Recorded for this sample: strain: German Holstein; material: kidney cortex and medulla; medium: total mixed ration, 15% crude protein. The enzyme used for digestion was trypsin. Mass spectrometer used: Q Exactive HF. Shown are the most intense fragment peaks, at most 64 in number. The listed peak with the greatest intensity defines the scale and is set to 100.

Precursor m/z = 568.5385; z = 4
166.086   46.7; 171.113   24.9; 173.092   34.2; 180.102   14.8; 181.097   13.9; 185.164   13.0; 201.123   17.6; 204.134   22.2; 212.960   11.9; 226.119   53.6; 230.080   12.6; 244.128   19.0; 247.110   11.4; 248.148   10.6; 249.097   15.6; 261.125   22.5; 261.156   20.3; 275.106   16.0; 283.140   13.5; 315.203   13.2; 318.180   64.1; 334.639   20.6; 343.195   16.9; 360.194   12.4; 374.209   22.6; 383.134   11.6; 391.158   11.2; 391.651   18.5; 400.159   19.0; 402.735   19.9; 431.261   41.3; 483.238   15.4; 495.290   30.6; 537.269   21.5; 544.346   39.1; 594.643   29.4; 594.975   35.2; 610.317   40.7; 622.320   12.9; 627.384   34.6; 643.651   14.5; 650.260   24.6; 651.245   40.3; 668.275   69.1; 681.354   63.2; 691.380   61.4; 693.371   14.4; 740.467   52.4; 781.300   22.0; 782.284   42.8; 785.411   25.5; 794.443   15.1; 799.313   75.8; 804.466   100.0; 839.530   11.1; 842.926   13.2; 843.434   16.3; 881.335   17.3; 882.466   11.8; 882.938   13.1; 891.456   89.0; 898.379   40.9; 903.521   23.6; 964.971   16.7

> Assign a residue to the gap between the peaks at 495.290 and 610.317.
The residue matching the gap of 115.027 is aspartate (D), residue mass 115.027.

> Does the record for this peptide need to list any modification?
Yes, this peptide has oxidation on M5.

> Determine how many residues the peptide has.
21 amino acid residues.

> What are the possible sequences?
ATAVM(ox)PDGQFKDISLADYKGK
Reliability: 0.99
Not ruled out: none found

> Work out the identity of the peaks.
204.134 → y2
495.290 → y4
248.148 → y4 2+
610.317 → y5
681.354 → y6
794.443 → y7
785.411 → y14 2+
842.926 → y15 2+
891.456 → y16 2+
594.643 → y16 3+
964.971 → y17 2+
643.651 → y17 3+
173.092 → b2
244.128 → b3
343.195 → b4
315.203 → y3-NH3
882.938 → y16-NH3 2+
226.119 → b3-H2O
594.975 → y16 3+ iso1
843.434 → y15 2+ iso1
Looks chimeric with: QHSNSNMVIM(ox)LIGNK (3+, m/z 567.95): y2 261.156, y4 431.261, y5 544.346, b6 668.275, y6 691.380, b7 799.313, y7 804.466, b8 898.379